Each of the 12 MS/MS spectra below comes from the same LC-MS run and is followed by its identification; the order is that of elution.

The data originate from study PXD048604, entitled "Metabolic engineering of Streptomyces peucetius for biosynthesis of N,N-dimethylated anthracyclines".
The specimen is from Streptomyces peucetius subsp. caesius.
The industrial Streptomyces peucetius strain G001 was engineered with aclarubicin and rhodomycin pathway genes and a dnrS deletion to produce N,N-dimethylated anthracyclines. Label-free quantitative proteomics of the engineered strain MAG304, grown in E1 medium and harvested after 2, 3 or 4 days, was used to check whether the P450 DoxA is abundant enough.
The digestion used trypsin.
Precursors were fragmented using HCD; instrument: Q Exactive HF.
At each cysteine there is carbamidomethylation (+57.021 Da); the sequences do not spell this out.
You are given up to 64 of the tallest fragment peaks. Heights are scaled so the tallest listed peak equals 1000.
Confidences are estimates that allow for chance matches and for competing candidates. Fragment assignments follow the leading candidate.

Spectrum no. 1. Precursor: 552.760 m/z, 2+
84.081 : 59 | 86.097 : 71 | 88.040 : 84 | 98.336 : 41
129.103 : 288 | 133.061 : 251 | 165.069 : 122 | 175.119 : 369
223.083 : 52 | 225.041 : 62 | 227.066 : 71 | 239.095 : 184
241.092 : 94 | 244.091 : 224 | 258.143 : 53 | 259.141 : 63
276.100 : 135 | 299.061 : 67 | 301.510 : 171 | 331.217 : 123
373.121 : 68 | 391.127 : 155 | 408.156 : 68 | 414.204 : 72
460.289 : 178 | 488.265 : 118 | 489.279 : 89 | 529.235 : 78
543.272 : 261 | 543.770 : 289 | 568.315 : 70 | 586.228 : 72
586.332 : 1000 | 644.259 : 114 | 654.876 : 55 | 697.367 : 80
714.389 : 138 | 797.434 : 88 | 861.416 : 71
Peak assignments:
175.119 → y(1)
489.279 → y(5)
586.332 → y(6)
714.389 → y(7)
861.416 → y(8)
244.091 → b(2)
391.127 → b(3)
568.315 → y(6)-H2O
697.367 → y(7)-NH3
227.066 → b(2)-NH3
373.121 → b(3)-H2O
88.040 → a(1)
258.143 → internal TGV
276.100 → internal QM[+15.9949]
Peptide call: DQM[+15.9949]QPGTGVR (confidence 0.99)
Modified residues: oxidation on M3
Molecular formula: C43H73N15O17S

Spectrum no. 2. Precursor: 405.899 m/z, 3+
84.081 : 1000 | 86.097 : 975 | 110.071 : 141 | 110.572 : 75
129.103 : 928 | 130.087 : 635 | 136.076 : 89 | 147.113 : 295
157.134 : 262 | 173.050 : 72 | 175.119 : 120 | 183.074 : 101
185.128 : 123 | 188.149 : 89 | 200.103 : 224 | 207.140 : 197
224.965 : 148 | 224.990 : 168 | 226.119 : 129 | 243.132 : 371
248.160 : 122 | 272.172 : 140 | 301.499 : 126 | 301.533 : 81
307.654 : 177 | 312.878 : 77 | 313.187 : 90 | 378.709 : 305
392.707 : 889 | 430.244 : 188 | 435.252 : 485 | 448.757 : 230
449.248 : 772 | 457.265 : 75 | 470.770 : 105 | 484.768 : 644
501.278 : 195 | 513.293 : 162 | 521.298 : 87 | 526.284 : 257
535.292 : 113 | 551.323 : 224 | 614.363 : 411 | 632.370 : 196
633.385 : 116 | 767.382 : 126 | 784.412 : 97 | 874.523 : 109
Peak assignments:
147.113 → y(1)
248.160 → y(2)
243.132 → b(4)^2
307.654 → b(5)^2
784.412 → b(7)
392.707 → b(7)^2
449.248 → b(8)^2
484.768 → b(9)^2
535.292 → b(10)^2
129.103 → y(1)-H2O
130.087 → y(1)-NH3
767.382 → b(7)-NH3
526.284 → b(10)-H2O^2
157.134 → internal AI-CO
185.128 → internal AI
84.081 → K-NH3 immonium
86.097 → L/I immonium
Peptide call: GRRDEVAIATK (confidence 0.99)
Modified residues: none
Molecular formula: C50H90N18O17

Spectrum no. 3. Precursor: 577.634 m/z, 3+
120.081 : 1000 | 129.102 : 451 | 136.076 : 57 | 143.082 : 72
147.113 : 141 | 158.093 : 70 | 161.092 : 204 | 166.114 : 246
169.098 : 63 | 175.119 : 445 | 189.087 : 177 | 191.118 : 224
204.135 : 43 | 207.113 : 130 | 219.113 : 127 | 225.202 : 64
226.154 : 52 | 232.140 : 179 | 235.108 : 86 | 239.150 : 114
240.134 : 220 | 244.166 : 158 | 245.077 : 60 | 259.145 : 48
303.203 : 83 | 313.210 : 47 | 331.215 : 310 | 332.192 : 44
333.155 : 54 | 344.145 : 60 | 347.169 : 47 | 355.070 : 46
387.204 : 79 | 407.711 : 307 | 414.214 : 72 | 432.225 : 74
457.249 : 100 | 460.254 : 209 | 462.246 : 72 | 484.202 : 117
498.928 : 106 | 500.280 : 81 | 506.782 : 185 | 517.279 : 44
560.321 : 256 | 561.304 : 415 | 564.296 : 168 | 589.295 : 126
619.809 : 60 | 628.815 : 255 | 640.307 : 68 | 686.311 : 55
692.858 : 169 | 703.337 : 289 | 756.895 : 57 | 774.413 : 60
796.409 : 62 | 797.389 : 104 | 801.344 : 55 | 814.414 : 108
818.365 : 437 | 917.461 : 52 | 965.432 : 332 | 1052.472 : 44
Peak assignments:
175.119 → y(1)
331.215 → y(2)
166.114 → y(2)^2
517.279 → y(4)
259.145 → y(4)^2
814.414 → y(7)
407.711 → y(7)^2
457.249 → y(8)^2
506.782 → y(9)^2
564.296 → y(10)^2
628.815 → y(11)^2
692.858 → y(12)^2
462.246 → y(12)^3
756.895 → y(13)^2
219.113 → b(2)
347.169 → b(3)
917.461 → b(8)
158.093 → y(1)-NH3
313.210 → y(2)-H2O
796.409 → y(7)-H2O
797.389 → y(7)-NH3
619.809 → y(11)-H2O^2
191.118 → a(2)
169.098 → internal PA
245.077 → internal ED
344.145 → internal EDV
484.202 → internal PAEAD
640.307 → internal PAEADR
120.081 → F immonium
Peptide call: FAQKEDVVPAEADRR (confidence 0.99)
Modified residues: none
Molecular formula: C74H119N23O25

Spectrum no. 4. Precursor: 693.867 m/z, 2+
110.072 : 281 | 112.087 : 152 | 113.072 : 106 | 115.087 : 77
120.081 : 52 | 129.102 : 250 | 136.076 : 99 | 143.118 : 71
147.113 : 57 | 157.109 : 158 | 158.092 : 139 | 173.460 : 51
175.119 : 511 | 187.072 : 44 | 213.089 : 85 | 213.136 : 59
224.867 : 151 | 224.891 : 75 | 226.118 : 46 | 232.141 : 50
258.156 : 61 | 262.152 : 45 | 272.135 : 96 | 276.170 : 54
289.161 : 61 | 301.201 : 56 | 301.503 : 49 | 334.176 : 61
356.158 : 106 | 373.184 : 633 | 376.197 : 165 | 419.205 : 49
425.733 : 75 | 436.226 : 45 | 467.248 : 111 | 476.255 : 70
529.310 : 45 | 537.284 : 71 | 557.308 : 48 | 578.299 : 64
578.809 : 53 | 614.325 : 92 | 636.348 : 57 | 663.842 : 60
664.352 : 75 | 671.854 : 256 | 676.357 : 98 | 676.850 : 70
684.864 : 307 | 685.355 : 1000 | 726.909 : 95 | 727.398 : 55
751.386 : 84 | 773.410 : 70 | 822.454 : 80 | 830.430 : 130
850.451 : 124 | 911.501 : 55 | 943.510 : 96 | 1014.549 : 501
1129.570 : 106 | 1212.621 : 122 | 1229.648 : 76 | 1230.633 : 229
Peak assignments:
175.119 → y(1)
232.141 → y(2)
289.161 → y(3)
436.226 → y(4)
537.284 → y(5)
636.348 → y(6)
773.410 → y(7)
830.430 → y(8)
943.510 → y(9)
1014.549 → y(10)
1129.570 → y(11)
1230.633 → y(12)
258.156 → b(2)
373.184 → b(3)
557.308 → b(5)
614.325 → b(6)
751.386 → b(7)
376.197 → b(7)^2
850.451 → b(8)
425.733 → b(8)^2
476.255 → b(9)^2
578.299 → b(11)^2
1212.621 → b(12)
157.109 → y(1)-H2O
158.092 → y(1)-NH3
272.135 → y(3)-NH3
419.205 → y(4)-NH3
356.158 → b(3)-NH3
467.248 → b(9)-H2O^2
529.310 → a(5)
822.454 → a(8)
684.864 → precursor-H2O^2
685.355 → precursor-NH3^2
187.072 → internal DA
110.072 → H immonium
112.087 → R-NH3 immonium
120.081 → F immonium
Peptide call: RTDALGHVTFGGR (confidence 0.99)
Modified residues: none
Molecular formula: C59H95N21O18

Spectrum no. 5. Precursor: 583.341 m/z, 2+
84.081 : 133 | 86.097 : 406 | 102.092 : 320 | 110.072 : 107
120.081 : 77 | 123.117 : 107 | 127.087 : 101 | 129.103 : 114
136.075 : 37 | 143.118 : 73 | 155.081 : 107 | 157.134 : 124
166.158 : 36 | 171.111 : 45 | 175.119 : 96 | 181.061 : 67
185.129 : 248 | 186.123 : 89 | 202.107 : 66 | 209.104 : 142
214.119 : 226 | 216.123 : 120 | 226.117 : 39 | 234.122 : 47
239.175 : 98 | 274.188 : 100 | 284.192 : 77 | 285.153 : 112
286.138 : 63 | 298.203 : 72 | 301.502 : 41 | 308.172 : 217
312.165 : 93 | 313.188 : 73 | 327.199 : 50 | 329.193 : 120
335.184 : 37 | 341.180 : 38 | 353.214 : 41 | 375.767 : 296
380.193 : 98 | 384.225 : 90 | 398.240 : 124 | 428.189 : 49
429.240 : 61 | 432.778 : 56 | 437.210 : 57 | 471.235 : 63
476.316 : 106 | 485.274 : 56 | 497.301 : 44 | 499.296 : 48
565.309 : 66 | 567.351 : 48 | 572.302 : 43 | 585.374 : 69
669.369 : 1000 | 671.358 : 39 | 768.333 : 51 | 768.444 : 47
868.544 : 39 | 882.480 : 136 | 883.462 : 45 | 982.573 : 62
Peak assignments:
175.119 → y(1)
329.193 → y(3)
485.274 → y(5)
669.369 → y(7)
335.184 → y(7)^2
768.444 → y(8)
882.480 → y(9)
185.129 → b(2)
284.192 → b(3)
398.240 → b(4)
497.301 → b(5)
312.165 → y(3)-NH3
157.134 → a(2)
313.188 → internal VNV
341.180 → internal VPSG
384.225 → internal AVNV
86.097 → L/I immonium
Peptide call: IAVNVPSGVPGR (confidence 0.99)
Modified residues: none
Molecular formula: C51H88N16O15

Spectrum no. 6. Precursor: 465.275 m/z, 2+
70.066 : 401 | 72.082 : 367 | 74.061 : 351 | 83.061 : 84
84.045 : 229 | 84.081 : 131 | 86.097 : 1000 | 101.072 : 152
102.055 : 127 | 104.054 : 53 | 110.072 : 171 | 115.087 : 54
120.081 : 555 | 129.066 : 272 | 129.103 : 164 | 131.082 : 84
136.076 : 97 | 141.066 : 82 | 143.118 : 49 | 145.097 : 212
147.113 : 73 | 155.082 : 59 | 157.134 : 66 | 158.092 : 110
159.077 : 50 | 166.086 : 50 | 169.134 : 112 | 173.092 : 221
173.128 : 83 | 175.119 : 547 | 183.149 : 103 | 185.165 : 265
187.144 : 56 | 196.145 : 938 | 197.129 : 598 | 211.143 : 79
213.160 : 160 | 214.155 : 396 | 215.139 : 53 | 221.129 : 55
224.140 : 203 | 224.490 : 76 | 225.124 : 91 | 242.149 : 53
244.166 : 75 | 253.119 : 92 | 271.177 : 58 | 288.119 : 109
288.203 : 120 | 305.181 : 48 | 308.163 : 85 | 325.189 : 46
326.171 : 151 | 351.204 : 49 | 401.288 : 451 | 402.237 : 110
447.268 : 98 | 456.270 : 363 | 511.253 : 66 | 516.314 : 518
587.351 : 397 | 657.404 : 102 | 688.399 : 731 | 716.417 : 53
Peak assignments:
175.119 → y(1)
288.203 → y(2)
401.288 → y(3)
516.314 → y(4)
587.351 → y(5)
688.399 → y(6)
242.149 → b(2)
158.092 → y(1)-NH3
271.177 → y(2)-NH3
224.140 → b(2)-H2O
225.124 → b(2)-NH3
325.189 → b(3)-H2O
326.171 → b(3)-NH3
511.253 → b(5)-H2O
101.072 → a(1)
214.155 → a(2)
456.270 → precursor-H2O^2
145.097 → internal TA-CO
155.082 → internal TA-H2O
173.092 → internal TA
187.144 → internal IT-CO
197.129 → internal IT-H2O
215.139 → internal IT
288.119 → internal TAD
74.061 → T immonium
84.045 → Q-NH3 immonium
86.097 → L/I immonium
Peptide call: QITADLLR (confidence 0.99)
Modified residues: none
Molecular formula: C40H72N12O13

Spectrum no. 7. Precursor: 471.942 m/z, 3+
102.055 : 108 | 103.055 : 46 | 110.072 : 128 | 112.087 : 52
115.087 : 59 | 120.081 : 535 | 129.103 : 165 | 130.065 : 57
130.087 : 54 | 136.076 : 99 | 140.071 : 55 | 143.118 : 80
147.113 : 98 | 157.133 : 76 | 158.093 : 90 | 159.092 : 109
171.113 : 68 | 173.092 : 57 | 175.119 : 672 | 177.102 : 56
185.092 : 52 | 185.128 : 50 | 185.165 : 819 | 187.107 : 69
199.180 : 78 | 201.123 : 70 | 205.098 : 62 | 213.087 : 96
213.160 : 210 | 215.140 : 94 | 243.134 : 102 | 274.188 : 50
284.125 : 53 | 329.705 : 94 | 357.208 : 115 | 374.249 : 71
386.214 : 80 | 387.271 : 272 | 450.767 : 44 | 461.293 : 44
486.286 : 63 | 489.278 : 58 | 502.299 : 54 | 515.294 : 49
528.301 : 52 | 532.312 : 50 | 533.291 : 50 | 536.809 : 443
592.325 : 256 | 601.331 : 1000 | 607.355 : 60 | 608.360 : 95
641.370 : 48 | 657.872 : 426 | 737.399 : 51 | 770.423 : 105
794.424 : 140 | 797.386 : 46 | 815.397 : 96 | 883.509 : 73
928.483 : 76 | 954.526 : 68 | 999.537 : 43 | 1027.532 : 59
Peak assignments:
175.119 → y(1)
274.188 → y(2)
387.271 → y(3)
502.299 → y(4)
329.705 → y(5)^2
450.767 → y(7)^2
486.286 → y(8)^2
536.809 → y(9)^2
601.331 → y(10)^2
657.872 → y(11)^2
213.160 → b(2)
158.093 → y(1)-NH3
641.370 → y(5)-NH3
770.423 → y(6)-NH3
883.509 → y(7)-NH3
528.301 → y(9)-NH3^2
592.325 → y(10)-H2O^2
185.165 → a(2)
157.133 → internal AL-CO
173.092 → internal TA
185.128 → internal AL
215.140 → internal LE-CO
243.134 → internal LE
102.055 → E immonium
112.087 → R-NH3 immonium
Peptide call: VLETALERDLVR (confidence 0.99)
Modified residues: none
Molecular formula: C61H108N18O20

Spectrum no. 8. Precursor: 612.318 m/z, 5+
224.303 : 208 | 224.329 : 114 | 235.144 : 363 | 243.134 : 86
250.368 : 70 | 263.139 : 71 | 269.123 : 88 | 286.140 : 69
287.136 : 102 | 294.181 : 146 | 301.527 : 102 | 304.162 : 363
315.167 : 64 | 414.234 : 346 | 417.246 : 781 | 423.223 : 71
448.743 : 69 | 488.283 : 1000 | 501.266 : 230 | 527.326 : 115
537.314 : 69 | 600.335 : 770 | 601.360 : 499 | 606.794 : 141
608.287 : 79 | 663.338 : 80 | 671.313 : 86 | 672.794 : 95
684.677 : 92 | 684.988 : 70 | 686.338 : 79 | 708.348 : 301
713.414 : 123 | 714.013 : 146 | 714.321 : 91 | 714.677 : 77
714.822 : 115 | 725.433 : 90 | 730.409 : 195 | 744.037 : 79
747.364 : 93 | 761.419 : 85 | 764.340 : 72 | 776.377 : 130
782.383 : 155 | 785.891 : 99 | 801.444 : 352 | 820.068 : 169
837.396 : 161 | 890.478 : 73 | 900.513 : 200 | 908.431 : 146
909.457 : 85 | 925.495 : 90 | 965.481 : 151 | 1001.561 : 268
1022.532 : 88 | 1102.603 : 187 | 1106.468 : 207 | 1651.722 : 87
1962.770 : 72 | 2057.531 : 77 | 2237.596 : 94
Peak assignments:
304.162 → y(2)
417.246 → y(3)
488.283 → y(4)
601.360 → y(5)
730.409 → y(6)
801.444 → y(7)
900.513 → y(8)
1001.561 → y(9)
1102.603 → y(10)
782.383 → y(21)^3
820.068 → y(22)^3
501.266 → b(5)
600.335 → b(6)
713.414 → b(7)
686.338 → b(19)^3
287.136 → y(2)-NH3
243.134 → internal EL
286.140 → internal GEV
315.167 → internal KGE
414.234 → internal VKGE
Peptide call: SVKGEVISSTFDRPAEDHTTVAELAIER (confidence 0.90)
Modified residues: none
Molecular formula: C131H213N37O47
Looks chimeric with: YVAKELGYAEGDIEFK (3+), giving b(2) 263.139, y(2) 294.181, y(3) 423.223, b(7) 761.419, y(7) 837.396, y(8) 908.431

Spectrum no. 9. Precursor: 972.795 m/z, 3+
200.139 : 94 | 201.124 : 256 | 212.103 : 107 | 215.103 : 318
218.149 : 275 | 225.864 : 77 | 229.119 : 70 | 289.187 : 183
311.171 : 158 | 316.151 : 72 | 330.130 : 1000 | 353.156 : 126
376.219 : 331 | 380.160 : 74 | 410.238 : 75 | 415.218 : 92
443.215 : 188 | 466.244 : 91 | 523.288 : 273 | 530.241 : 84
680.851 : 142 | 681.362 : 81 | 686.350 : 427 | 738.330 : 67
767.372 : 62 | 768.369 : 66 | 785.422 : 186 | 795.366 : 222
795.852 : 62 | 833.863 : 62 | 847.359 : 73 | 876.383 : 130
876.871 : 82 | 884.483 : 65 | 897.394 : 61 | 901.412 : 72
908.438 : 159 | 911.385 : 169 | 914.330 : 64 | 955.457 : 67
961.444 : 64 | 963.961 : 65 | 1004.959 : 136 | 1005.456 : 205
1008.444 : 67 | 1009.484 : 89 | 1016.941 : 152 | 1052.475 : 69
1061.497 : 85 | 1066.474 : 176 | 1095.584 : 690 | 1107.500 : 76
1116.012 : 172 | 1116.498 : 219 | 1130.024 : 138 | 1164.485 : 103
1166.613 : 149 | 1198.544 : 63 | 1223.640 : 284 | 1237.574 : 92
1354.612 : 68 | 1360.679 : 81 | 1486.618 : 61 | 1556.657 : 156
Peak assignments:
218.149 → y(2)
289.187 → y(3)
376.219 → y(4)
523.288 → y(5)
686.350 → y(6)
785.422 → y(7)
884.483 → y(8)
1095.584 → y(10)
1166.613 → y(11)
1223.640 → y(12)
1360.679 → y(13)
680.851 → y(13)^2
1004.959 → y(19)^2
1061.497 → y(20)^2
1130.024 → y(21)^2
1237.574 → y(23)^2
215.103 → b(2)
330.130 → b(3)
443.215 → b(4)
530.241 → b(5)
795.366 → b(7)
908.438 → b(8)
1009.484 → b(9)
1354.612 → b(12)
1556.657 → b(14)
847.359 → b(15)^2
911.385 → b(17)^2
1016.941 → b(19)^2
1066.474 → b(20)^2
1116.012 → b(21)^2
200.139 → y(2)-H2O
201.124 → y(2)-NH3
1008.444 → b(19)-NH3^2
1107.500 → b(21)-NH3^2
415.218 → a(4)
212.103 → internal PN
229.119 → internal DI
311.171 → internal PNV
316.151 → internal DIS
353.156 → internal SQH
410.238 → internal PNVV
1005.456 → y(19)^2 iso1
Peptide call: DVDISQHITNCASDHGAPNVVYFSAAK (confidence 0.99)
Modified residues: only the fixed ones
Molecular formula: C125H190N36O43S

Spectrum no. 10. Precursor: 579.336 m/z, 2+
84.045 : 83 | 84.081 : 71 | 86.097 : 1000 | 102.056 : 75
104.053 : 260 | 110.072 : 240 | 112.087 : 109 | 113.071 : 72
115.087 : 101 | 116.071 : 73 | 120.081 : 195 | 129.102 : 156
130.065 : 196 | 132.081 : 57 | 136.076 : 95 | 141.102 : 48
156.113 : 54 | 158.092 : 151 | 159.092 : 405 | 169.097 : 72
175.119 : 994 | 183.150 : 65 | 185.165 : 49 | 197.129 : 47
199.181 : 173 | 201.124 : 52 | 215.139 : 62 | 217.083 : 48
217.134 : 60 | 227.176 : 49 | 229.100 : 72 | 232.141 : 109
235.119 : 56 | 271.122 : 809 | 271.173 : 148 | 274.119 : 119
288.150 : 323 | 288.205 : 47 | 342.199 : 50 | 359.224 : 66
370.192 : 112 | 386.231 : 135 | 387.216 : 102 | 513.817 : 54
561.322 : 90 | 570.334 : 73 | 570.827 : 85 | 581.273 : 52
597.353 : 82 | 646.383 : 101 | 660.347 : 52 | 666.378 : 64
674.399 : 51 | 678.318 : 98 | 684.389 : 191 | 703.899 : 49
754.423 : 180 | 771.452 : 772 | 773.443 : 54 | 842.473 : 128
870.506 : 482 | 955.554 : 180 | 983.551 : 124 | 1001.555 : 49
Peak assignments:
175.119 → y(1)
288.205 → y(2)
561.322 → y(4)
674.399 → y(5)
771.452 → y(6)
386.231 → y(6)^2
513.817 → y(8)^2
288.150 → b(2)
387.216 → b(3)
597.353 → b(5)
684.389 → b(6)
983.551 → b(8)
158.092 → y(1)-NH3
271.173 → y(2)-NH3
754.423 → y(6)-NH3
271.122 → b(2)-NH3
370.192 → b(3)-NH3
666.378 → b(6)-H2O
359.224 → a(3)
955.554 → a(8)
570.334 → precursor-H2O^2
570.827 → precursor-NH3^2
197.129 → internal VP
201.124 → internal LS
274.119 → internal SW
86.097 → L/I immonium
104.053 → M immonium
112.087 → R-NH3 immonium
159.092 → W immonium
Peptide call: MRVPLSWLR (confidence 0.99)
Modified residues: none
Molecular formula: C53H88N16O11S

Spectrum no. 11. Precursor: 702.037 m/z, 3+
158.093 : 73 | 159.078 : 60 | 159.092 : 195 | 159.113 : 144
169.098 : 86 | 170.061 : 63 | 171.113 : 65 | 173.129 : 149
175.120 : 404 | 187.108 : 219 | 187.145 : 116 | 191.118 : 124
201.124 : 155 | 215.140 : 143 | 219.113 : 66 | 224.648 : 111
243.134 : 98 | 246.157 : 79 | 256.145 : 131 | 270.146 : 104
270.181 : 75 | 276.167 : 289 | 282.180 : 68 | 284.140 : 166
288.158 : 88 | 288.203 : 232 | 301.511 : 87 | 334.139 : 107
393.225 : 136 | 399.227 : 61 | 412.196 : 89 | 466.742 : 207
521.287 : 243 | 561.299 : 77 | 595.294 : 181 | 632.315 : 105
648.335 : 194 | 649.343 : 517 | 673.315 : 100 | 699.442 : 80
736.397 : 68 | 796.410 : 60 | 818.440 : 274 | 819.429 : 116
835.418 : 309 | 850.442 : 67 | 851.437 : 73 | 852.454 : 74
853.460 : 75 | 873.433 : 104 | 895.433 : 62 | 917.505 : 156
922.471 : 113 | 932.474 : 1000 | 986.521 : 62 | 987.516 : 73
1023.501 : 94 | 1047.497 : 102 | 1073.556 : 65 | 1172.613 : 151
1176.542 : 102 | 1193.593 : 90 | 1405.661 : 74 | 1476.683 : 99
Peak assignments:
175.120 → y(1)
246.157 → y(2)
393.225 → y(3)
521.287 → y(4)
649.343 → y(5)
835.418 → y(6)
932.474 → y(7)
466.742 → y(7)^2
1047.497 → y(8)
1176.542 → y(9)
1405.661 → y(11)
1476.683 → y(12)
187.108 → b(2)
699.442 → b(7)
1172.613 → b(11)
158.093 → y(1)-NH3
632.315 → y(5)-NH3
850.442 → y(14)-H2O^2
169.098 → b(2)-H2O
282.180 → b(3)-H2O
159.113 → a(2)
173.129 → internal SL-CO
191.118 → internal FA-CO
201.124 → internal SL
219.113 → internal FA
256.145 → internal PW-CO
270.146 → internal SLS-H2O
284.140 → internal PW
288.158 → internal SLS
412.196 → internal PWQ
159.092 → W immonium
Peptide call: VSLSLKATQEDPWQQFAR (confidence 0.99)
Modified residues: none
Molecular formula: C94H146N26O29

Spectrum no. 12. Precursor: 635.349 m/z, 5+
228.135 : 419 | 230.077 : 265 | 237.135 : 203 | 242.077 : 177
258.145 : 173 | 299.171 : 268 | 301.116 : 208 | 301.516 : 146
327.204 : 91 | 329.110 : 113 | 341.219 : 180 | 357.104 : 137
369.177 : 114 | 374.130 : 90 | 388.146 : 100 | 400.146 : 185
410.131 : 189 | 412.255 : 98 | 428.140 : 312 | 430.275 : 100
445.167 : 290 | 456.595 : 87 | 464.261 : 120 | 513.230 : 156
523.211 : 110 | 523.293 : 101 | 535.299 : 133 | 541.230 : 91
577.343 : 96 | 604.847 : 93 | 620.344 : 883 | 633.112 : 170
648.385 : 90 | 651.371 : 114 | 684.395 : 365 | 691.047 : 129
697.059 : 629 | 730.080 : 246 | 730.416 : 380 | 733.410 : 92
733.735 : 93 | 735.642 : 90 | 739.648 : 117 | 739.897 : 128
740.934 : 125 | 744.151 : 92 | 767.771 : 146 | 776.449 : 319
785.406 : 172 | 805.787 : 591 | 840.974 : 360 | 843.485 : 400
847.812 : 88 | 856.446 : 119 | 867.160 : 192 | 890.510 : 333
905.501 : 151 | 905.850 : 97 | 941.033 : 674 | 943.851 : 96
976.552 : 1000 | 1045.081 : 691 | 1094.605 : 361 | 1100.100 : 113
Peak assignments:
430.275 → y(4)
785.406 → y(7)
535.299 → y(9)^2
620.344 → y(11)^2
684.395 → y(12)^2
456.595 → y(12)^3
740.934 → y(13)^2
776.449 → y(14)^2
840.974 → y(15)^2
890.510 → y(16)^2
941.033 → y(17)^2
976.552 → y(18)^2
651.371 → y(18)^3
1045.081 → y(19)^2
697.059 → y(19)^3
1094.605 → y(20)^2
730.080 → y(20)^3
767.771 → y(21)^3
805.787 → y(22)^3
843.485 → y(23)^3
867.160 → y(24)^3
258.145 → b(3)
228.135 → internal IN
230.077 → internal DN
237.135 → internal VH
299.171 → internal NAI
301.116 → internal DNA
327.204 → internal NIV
341.219 → internal INI
374.130 → internal GSDN
388.146 → internal SDNA
412.255 → internal AINI
464.261 → internal NIVH
730.416 → y(20)^3 iso1
Peptide call: SLGSDNAINIVHATVEALKGLQRPEEIAAR (confidence 0.99)
Modified residues: none
Molecular formula: C136H230N42O45